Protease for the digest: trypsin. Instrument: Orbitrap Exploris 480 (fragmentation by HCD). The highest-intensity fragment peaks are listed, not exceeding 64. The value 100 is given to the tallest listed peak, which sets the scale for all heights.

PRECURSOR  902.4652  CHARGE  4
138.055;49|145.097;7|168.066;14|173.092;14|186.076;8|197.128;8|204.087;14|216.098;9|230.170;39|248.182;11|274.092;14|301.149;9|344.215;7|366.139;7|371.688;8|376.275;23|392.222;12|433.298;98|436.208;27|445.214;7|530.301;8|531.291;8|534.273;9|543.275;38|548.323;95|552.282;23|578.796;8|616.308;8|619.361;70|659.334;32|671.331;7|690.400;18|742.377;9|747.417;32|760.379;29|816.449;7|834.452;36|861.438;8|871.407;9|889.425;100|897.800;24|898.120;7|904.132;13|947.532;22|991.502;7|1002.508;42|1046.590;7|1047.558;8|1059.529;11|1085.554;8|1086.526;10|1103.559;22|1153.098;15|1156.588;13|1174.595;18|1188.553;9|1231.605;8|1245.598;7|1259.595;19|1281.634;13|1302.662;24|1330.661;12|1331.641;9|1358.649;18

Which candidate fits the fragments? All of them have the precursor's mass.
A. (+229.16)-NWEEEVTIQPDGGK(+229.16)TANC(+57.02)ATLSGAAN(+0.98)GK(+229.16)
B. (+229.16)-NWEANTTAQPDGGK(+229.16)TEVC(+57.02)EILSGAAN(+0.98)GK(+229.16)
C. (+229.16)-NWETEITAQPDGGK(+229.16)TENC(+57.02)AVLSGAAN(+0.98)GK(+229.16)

It is C, (+229.16)-NWETEITAQPDGGK(+229.16)TENC(+57.02)AVLSGAAN(+0.98)GK(+229.16).

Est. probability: 0.99
Matched peaks: internal TA-CO 145.097, internal TA 173.092, internal SGA 216.098, intact tag 230.170, internal TAQ 301.149, b1 344.215, y1 376.275, y2 433.298, y3-NH3 531.291, y3 548.323, y4 619.361, b3 659.334, y5 690.400, b4-H2O 742.377, y6 747.417, b4 760.379, y7-H2O 816.449, y7 834.452, b5-H2O 871.407, b5 889.425, y8 947.532, b6 1002.508, b7-H2O 1085.554, b7-NH3 1086.526, b7 1103.559, y19++ 1153.098, b8-H2O 1156.588, b8 1174.595, b18++ 1245.598, b9 1302.662, b20++ 1330.661